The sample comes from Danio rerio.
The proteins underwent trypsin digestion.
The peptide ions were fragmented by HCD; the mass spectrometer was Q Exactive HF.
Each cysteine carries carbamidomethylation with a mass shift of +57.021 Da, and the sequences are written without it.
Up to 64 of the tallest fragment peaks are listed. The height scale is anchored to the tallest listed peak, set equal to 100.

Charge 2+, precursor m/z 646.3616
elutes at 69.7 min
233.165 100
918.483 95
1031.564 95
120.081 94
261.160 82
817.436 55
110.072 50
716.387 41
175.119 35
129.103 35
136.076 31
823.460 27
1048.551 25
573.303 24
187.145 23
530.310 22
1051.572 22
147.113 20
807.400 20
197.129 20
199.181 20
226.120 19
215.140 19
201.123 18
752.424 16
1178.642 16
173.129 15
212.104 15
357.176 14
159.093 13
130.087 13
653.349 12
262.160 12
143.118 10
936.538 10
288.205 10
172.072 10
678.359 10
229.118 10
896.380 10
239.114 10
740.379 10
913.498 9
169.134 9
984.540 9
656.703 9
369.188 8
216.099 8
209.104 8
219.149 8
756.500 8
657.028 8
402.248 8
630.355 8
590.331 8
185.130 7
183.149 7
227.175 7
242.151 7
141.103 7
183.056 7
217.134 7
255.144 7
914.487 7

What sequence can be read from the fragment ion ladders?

A precursor at m/z 646.3616 with charge 2+ means a neutral mass of 1290.709 Da.

In the y series, reading runs from the C-terminus and begins at water plus a proton (19.018):
y1 175.119: +156.101 = R
y2 288.205: +113.086 = L/I
y4 530.310: +242.105 = a mass that would fit N + Q
y5 716.387: +186.077 = W
y6 817.436: +101.049 = T
y7 918.483: +101.047 = T
y8 1031.564: +113.081 = L/I
y9 1178.642: +147.078 = F
Gap from the last y ion to MH+: 113.07 = L/I

These steps get as far as LFLTTW<242.105>LR, leaving the gaps open. Read L as L or I.

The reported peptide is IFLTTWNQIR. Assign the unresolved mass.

242.105 = NQ (calculated 242.102)
The peptide's calculated mass is 1290.708 Da.

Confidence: 99%
Ion assignments: {"233.165": "a2", "918.483": "y7", "1031.564": "y8", "120.081": "immonium F", "261.160": "b2", "817.436": "y6", "716.387": "y5", "175.119": "y1", "187.145": "int(LT-CO)", "530.310": "y4", "197.129": "int(LT-H2O)", "215.140": "int(LT)", "1178.642": "y9", "159.093": "immonium W", "288.205": "y2", "242.151": "int(QI)"}